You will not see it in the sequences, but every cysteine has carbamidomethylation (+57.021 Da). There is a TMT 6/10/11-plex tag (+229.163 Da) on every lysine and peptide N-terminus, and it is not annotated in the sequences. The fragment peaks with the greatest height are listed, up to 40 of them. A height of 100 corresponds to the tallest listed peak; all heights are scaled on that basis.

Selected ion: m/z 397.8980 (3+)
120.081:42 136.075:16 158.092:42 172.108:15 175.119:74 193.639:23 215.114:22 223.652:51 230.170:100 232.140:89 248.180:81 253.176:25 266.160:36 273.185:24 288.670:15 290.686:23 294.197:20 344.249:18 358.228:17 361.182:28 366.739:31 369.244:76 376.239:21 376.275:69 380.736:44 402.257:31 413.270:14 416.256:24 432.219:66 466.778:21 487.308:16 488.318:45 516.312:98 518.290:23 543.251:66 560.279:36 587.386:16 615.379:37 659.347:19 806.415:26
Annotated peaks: y1 (175.119), y2 (232.140), y3 (361.182), y4 (432.219), y5 (560.279), y6 (659.347), y7 (806.415), b1(2+) (193.639), b4(2+) (380.736), b5(2+) (416.256), y1-NH3 (158.092), y2-NH3 (215.114), y5-NH3 (543.251), b2-NH3 (516.312), b3-NH3 (615.379), immonium F (120.081), cleaved tag (230.170)
Best hit: RFVQAEGR
ID confidence: high, 99%
Alternative assignments: -
Calculated mass: 1190.6723 Da | Mass error: -0.1 ppm | Backbone bonds with an ion: 7 of 7 | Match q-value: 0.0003 | Protein match: Tumor necrosis factor receptor type 1-associated DEATH domain protein (TRADD, Q15628)

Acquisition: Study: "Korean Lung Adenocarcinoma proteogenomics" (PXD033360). Taxon: Homo sapiens. Sample details: material: lung tissue; clinical group: never-smoker lung adenocarcinoma without EGFR or ALK alteration; extract: tryptic peptides, high-pH reversed-phase fraction, global proteome; fraction: 18. The digestion used trypsin. Instrument and fragmentation method: Q Exactive, HCD.